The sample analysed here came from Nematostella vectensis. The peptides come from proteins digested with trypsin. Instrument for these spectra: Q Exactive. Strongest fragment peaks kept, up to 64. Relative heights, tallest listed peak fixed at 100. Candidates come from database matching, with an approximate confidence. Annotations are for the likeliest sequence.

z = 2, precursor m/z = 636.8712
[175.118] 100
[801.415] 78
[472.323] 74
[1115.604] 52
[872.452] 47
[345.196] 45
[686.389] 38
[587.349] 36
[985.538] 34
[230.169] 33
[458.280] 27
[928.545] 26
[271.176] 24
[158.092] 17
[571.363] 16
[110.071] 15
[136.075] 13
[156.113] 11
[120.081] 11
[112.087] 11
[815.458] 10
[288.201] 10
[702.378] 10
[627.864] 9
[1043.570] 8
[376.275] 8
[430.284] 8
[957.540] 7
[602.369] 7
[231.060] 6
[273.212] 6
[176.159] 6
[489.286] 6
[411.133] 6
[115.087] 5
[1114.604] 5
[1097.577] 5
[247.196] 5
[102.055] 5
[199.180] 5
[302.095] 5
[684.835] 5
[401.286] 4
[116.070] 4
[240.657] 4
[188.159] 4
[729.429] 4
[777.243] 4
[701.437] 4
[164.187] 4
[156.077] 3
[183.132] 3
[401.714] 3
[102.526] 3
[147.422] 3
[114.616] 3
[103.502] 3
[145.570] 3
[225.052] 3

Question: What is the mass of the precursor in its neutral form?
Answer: Taking the proton mass 1.00728 off the m/z and then multiplying by 2 gives 1271.728 Da.

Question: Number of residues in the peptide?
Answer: Residue count: 9.

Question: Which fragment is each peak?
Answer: {"175.118": "y1", "288.201": "y2", "401.286": "y3", "472.323": "y4", "587.349": "y5", "702.378": "y6", "815.458": "y7", "928.545": "y8", "345.196": "b1", "458.280": "b2", "571.363": "b3", "686.389": "b4", "801.415": "b5", "872.452": "b6", "985.538": "b7", "158.092": "y1-17", "271.176": "y2-17", "430.284": "a2", "957.540": "a7", "627.864": "parent-18^2", "231.060": "int. DD", "302.095": "int. DDA", "112.087": "R-17 immonium", "230.169": "whole tag"}

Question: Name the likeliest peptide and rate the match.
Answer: [TMT6plex]-DLIDDALLR
Posterior probability: 99%

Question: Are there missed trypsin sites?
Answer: No missed sites.